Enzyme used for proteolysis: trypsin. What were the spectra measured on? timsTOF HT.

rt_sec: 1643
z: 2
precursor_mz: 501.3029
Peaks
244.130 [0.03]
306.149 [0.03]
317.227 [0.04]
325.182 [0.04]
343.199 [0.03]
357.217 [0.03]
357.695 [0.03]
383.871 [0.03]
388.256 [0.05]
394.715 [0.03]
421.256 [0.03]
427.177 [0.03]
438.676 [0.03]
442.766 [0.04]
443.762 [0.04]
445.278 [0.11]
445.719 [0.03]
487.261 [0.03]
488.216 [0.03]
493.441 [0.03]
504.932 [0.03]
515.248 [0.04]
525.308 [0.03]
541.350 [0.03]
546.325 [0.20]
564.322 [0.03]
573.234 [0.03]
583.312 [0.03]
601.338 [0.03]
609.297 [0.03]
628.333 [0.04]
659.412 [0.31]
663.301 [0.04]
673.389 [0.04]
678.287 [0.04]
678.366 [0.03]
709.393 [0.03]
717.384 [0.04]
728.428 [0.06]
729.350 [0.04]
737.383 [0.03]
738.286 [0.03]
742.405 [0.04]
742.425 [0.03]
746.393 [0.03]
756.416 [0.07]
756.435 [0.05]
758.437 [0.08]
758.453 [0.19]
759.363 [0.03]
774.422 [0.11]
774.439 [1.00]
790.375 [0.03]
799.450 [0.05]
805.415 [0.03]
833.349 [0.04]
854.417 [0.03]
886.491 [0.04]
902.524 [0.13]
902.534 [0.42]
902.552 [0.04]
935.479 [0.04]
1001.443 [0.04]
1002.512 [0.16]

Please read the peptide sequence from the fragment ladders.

Precursor m/z 501.3029, charge 2+, neutral mass 1000.591 Da.

We read the y series from the C-terminus, starting from water plus a proton (19.018):
y? 388.256: +369.238 = a stretch of undetermined residues
y? 445.278: +57.022 = G
y? 546.325: +101.047 = T
y? 659.412: +113.087 = L/I
y? 774.439: +115.027 = D
y? 902.534: +128.095 = K
Spacing between the final y ion and MH+: 99.06 = V

Here is the b series, read from the N-terminus and starting from a proton (1.007):
b? 343.199: +342.192 = a gap that could be R + W
b? 742.405: +399.206 = a stretch of undetermined residues
From the final b ion to the whole peptide (MH+ minus water): 241.18 = a gap that could be K + L/I

Between the cleavages of b 742.405 and y 388.256, by the precursor mass: 128.06 = a gap that could be Q, or A + G

These steps get as far as VKDLTG<gap 128.06><gap 241.18>, leaving the gaps open. Leu and Ile weigh the same, so both are written L.

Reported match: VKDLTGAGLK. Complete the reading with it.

- AG: calculated 128.059, observed 128.06
- LK: calculated 241.179, observed 241.18
Its calculated mass is 1000.592 Da, and the precursor gives 1000.591.

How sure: 0.99
Fragment assignments: 388.256 (y4); 445.278 (y5); 546.325 (y6); 659.412 (y7); 774.439 (y8); 902.534 (y9); 343.199 (b3); 742.405 (b8); 442.766 (y9-H2O++); 244.130 (int. KD); 357.217 (int. KDL)